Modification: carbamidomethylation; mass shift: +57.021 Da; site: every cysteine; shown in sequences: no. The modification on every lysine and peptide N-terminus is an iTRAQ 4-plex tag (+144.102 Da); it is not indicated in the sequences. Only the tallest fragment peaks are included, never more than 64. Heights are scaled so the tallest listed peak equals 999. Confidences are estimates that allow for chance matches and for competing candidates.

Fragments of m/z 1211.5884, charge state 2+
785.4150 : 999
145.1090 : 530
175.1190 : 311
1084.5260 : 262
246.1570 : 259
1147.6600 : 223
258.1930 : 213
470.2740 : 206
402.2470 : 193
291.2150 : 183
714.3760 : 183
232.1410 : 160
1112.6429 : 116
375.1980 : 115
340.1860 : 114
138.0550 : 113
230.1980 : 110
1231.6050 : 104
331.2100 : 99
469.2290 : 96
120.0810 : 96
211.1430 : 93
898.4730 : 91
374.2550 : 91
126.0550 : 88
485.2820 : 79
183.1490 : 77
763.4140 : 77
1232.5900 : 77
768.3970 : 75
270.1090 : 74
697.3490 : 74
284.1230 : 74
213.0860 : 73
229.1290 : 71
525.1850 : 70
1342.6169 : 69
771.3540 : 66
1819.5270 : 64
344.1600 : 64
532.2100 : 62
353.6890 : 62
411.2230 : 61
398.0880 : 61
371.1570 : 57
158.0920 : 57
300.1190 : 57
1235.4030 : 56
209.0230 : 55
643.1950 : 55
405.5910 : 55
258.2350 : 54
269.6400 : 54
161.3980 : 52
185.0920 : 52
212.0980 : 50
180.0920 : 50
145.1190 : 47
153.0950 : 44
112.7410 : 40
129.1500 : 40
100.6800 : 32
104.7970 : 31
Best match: LPDGSSFTNQFPSDAPLEEAR, probability 90%
Mods: only the fixed ones; Elemental formula: C103[13C]3H160N27[15N]O37; Monoisotopic mass: 2421.1570 Da; Backbone bonds with an ion: 9 of 20
Peak identities: 120.0810 -> F immonium; 145.1090 -> intact tag; 158.0920 -> y1-NH3; 175.1190 -> y1; 183.1490 -> int. PL-CO; 185.0920 -> int. PS; 211.1430 -> int. PL; 213.0860 -> int. PD; 229.1290 -> y2-NH3; 230.1980 -> a1; 246.1570 -> y2; 258.1930 -> b1; 270.1090 -> int. PDG; 284.1230 -> int. DAP; 300.1190 -> int. PSD; 340.1860 -> int. PLE; 371.1570 -> int. PSDA; 375.1980 -> y3; 411.2230 -> int. APLE; 469.2290 -> int. PLEE; 470.2740 -> b3; 697.3490 -> y6-NH3; 714.3760 -> y6; 785.4150 -> y7; 1084.5260 -> y10; 1231.6050 -> y11; 1342.6169 -> y12-NH3

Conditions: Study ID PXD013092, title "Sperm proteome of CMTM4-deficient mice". Taxon: Mus musculus. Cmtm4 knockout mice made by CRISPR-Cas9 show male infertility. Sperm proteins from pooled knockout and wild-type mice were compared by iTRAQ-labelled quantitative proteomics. Sample conditions: material: sperm; itraq mix: Cmtm4 knockout and wild type. Protease: trypsin. Measurements were performed with Q Exactive as the instrument.